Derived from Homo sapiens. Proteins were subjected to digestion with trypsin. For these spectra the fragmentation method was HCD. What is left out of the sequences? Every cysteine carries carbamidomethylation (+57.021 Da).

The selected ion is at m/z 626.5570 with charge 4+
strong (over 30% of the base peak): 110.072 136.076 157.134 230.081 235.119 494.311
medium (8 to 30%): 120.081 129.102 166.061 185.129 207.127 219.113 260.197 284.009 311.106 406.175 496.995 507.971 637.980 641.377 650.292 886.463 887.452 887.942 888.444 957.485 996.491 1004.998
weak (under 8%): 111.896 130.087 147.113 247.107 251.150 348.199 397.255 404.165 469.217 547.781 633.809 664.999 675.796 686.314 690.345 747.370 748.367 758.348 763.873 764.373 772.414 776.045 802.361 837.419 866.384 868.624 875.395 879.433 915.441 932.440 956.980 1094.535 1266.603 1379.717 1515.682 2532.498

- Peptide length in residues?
  21 residues in total.

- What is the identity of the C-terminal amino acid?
  Lysine (K).

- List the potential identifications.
  LAYM[+15.9949]PHTFFIGDHANMFPHLK
Chance of being right: 99%
Not ruled out: none

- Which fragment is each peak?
  internal PH = 235.119 | a2 = 157.134 | imm Y = 136.076 | imm H = 110.072 | y4 = 494.311 | b2 = 185.129 | imm F = 120.081 | y8 = 957.485 | y17²⁺ = 1004.998 | y15²⁺ iso1 = 888.444 | y7 = 886.463 | y2 = 260.197 | internal YM[+15.9949] = 311.106 | y5 = 641.377 | y1-H2O = 129.102 | y17-NH3²⁺ = 996.491 | y15²⁺ = 887.942 | y16³⁺ = 637.980 | y1 = 147.113 | y3 = 397.255 | y12²⁺ = 690.345 | y6 = 772.414 | y1-NH3 = 130.087 | y14²⁺ = 837.419 | y9²⁺ = 547.781 | y11 = 1266.603 | y15-NH3²⁺ = 879.433 | internal HL = 251.150 | y13²⁺ iso1 = 764.373 | y13²⁺ = 763.873 | y11²⁺ = 633.809

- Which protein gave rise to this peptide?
  UDP-N-acetylglucosamine--peptide N-acetylglucosaminyltransferase 110 kDa subunit (OGT, O15294), residues 696 to 716.

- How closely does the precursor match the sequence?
  From the calculated m/z, 626.5567, an error of +0.5 ppm follows.